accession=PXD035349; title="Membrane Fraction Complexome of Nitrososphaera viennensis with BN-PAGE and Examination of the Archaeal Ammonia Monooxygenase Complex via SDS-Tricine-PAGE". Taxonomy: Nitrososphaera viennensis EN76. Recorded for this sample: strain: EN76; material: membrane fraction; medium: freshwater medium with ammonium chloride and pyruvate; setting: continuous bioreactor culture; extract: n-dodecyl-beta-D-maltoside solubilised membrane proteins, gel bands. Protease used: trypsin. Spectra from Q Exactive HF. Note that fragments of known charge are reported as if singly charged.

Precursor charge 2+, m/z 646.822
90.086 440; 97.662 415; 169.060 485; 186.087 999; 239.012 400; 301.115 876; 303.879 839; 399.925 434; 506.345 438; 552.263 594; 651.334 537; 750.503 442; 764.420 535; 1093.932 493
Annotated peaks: {"y4": 552.263, "y5": 651.334, "y6": 764.420, "b2": 186.087, "b3": 301.115, "b2-NH3": 169.060}
Ranking: {"GQDVEIVFEEK": 0.99}
Modifications: none; Elemental formula: C57H89N13O21; Calculated monoisotopic mass: 1291.6296 Da; Matched intensity: 51%; Bonds covered: 5 of 10; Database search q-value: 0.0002; Protein match: histidine kinase (NVIE_001040, A0A060HFY7); Observed mass: 1291.629 Da